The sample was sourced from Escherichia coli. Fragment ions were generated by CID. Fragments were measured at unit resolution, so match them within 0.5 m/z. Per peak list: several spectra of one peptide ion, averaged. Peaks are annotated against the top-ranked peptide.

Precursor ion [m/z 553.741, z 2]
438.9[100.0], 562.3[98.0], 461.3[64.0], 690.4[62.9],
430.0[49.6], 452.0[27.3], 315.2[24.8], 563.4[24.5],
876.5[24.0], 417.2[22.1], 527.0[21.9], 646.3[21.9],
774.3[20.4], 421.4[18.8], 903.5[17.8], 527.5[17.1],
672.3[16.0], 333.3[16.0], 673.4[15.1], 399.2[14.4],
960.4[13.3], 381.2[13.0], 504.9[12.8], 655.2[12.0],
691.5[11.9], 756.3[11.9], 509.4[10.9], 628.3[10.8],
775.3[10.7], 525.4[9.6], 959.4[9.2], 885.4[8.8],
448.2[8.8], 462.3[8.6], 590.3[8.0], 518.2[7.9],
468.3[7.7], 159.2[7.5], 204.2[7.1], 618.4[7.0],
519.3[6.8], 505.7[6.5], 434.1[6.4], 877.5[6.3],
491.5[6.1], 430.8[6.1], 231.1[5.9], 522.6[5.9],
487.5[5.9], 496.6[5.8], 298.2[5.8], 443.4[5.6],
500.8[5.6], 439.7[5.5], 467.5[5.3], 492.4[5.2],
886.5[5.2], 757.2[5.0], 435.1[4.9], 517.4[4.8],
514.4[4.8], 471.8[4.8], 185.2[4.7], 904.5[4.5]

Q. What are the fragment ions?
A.
mz,ion
159.2,W immonium
204.2,y2
231.1,b2
315.2,y3-H2O
333.3,y3
399.2,b3-H2O
417.2,b3
430.0,y7-H2O++
438.9,y7++
461.3,y4
462.3,y4 isotope
562.3,y5
563.4,y5 isotope
618.4,a5
628.3,b5-H2O
646.3,b5
690.4,y6
691.5,y6 isotope
756.3,b6-H2O
757.2,b6-H2O isotope
774.3,b6
775.3,b6 isotope
876.5,y7
877.5,y7 isotope
885.4,b7-H2O
903.5,b7
904.5,b7 isotope
960.4,b8

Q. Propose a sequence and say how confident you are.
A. DDWQTQEGK
Conf.: 0.99